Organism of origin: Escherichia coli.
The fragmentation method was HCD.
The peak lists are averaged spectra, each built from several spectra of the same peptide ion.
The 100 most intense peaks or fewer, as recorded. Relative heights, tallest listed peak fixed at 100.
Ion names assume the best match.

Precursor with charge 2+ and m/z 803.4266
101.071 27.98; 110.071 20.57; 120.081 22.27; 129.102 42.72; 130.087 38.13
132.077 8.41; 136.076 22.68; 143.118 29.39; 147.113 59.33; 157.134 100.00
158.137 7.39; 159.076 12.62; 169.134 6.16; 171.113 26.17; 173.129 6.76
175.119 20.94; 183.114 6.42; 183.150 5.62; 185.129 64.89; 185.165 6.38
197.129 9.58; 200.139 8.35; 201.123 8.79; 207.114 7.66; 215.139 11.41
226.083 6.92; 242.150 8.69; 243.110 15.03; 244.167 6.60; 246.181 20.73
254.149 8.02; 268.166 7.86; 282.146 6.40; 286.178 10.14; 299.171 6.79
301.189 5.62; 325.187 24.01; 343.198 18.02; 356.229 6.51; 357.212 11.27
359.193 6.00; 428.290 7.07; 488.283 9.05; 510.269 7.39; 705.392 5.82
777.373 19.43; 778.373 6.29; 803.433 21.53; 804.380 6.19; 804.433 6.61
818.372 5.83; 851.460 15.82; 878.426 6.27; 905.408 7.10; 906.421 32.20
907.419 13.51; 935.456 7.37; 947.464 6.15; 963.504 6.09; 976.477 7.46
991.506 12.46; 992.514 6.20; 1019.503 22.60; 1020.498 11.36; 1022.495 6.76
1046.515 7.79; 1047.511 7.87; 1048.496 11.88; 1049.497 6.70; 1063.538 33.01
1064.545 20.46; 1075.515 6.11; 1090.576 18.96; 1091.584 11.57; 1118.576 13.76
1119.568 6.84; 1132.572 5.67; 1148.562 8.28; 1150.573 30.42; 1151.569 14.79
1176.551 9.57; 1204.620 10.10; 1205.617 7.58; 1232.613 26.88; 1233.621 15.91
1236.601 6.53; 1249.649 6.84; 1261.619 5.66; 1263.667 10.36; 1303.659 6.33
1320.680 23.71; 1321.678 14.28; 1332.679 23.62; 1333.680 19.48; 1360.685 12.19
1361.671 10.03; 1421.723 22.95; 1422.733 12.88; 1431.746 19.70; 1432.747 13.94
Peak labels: y1 147.113, y2 246.181, y4 488.283, y9 1063.538, y10 1150.573, y11 1263.667, y12 1320.680, y13 1421.723, b2 185.129, b3 286.178, b4 343.198, b8 777.373, b9 906.421, b10 1019.503, b11 1118.576, b12 1232.613, b13 1360.685, y1-H2O 129.102, y1-NH3 130.087, y3-H2O 356.229, y3-NH3 357.212, y9-NH3 1046.515, y10-H2O 1132.572, y12-NH3 1303.659, b3-H2O 268.166, b4-H2O 325.187, a2 157.134, a9 878.426, a10 991.506, a11 1090.576, a12 1204.620, a13 1332.679, prec++ 803.433, int. GL-CO 143.118, int. TG 159.076, int. GL 171.113, int. LS-CO 173.129, int. LS-H2O 183.114, int. LT-H2O 197.129, int. LS 201.123, int. LT 215.139, int. NQ 243.110, int. TGLS 359.193, imm(Q) 101.071, a2 iso1 158.137, b8 iso1 778.373, b9 iso1 907.419, a10 iso1 992.514, b10 iso1 1020.498, y9-NH3 iso1 1047.511, y9 iso1 1064.545, a11 iso1 1091.584, b11 iso1 1119.568, y10 iso1 1151.569, a12 iso1 1205.617, b12 iso1 1233.621, y12 iso1 1321.678, a13 iso1 1333.680, b13 iso1 1361.671, y13 iso1 1422.733
Proposed peptide: ALTGLSPDEIVNQVK + a sodium ion in place of a proton (+21.982 Da) (site open)
Assignment confidence: 0.99
Protein match: NADH-quinone oxidoreductase subunit F (nuoF, P31979)
Protein positions: 41-55
Taxon: Escherichia coli